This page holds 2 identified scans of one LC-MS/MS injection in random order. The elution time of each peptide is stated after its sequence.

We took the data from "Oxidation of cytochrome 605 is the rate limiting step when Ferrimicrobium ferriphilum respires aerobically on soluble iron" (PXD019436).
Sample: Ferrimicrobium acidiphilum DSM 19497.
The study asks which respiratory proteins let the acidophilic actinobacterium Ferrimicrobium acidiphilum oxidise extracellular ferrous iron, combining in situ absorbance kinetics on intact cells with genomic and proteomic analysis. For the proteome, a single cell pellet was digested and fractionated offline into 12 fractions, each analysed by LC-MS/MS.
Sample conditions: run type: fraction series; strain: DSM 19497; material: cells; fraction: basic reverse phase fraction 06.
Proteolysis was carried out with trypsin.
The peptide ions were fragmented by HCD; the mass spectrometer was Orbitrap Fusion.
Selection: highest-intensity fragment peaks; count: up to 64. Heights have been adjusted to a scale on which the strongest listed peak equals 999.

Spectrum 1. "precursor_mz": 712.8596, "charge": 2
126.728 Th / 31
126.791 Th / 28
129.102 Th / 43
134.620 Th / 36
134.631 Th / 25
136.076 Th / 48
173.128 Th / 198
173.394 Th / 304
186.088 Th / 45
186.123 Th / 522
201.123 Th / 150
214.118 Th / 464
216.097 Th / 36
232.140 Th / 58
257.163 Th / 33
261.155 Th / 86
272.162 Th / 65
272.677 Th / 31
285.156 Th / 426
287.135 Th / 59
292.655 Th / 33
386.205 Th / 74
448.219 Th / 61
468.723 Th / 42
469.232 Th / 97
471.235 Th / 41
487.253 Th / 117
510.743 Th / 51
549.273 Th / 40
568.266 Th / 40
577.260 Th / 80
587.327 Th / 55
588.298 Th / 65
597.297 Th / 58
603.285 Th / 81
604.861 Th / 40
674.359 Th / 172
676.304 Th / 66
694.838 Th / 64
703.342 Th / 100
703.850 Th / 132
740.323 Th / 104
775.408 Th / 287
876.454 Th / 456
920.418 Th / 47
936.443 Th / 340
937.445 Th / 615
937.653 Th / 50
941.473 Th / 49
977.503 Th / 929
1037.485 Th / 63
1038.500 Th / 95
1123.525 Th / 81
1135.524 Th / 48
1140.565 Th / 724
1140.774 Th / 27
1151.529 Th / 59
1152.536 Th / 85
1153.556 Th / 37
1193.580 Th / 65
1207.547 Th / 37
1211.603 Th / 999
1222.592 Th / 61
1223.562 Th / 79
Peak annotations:
y2 +GR 232.14
y5 +NQL 587.33
y6 +S 674.36
y7 +T 775.41
y8 +T 876.45
y9 +T 977.50
y10 +Y 1140.57
y11 +A 1211.60
b2 +NV 214.12
b3 +A 285.16
b4 +Y 448.22
b5 +T 549.27
b11 1193.58
y11-H2O 2+ 597.30
a2 186.12
a3 257.16
prec-H2O 2+ 703.85
immonium Y 136.08
First choice: NVAYTTTSNQLGR [secure]
tR = 22.9 min

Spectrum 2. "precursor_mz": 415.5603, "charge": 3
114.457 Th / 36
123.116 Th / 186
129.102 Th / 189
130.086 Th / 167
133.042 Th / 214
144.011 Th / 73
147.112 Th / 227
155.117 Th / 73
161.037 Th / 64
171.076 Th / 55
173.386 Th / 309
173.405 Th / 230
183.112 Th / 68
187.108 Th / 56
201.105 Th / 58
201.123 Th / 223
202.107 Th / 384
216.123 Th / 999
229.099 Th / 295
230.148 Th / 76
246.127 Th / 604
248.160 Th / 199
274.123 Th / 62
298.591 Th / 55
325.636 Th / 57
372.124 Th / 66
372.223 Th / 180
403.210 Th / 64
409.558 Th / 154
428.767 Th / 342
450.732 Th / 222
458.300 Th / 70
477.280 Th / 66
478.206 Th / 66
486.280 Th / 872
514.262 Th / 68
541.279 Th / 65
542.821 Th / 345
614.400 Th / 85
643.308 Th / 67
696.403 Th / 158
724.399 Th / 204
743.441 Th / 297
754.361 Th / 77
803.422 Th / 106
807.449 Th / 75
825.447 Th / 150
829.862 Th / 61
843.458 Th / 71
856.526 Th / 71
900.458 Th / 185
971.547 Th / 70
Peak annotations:
y1 +K 147.11
y2 +T 248.16
y4 +PI 458.30
y5 +R 614.40
y6 +E 743.44
y6 2+ 372.22
y7 +I 856.53
y7 2+ 428.77
y8 +D 971.55
y8 2+ 486.28
y9 2+ +L 542.82
b2 +C(cam)L 274.12
y1-H2O 129.10
y1-NH3 130.09
y2-H2O 230.15
a1 133.04
a2 246.13
prec-H2O 3+ 409.56
internal DIER 514.26
First choice: C(cam)LDIERPITK [secure]
tR = 24.1 min